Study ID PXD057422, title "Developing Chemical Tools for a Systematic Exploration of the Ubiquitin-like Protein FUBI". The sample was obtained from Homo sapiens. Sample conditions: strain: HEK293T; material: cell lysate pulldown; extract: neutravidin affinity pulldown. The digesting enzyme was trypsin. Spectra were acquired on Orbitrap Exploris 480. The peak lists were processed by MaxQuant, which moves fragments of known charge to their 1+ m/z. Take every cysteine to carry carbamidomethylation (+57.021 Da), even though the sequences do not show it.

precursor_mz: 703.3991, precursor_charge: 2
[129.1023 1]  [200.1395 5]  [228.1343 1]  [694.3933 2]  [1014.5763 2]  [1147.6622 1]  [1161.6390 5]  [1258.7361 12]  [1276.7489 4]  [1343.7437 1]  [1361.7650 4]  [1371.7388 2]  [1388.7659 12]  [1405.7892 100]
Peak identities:
129.1023	y1-H2O
694.3933	precursor-H2O^2
1405.7892	precursor
ID: SLTKALSTVTQEK [weak, 40%]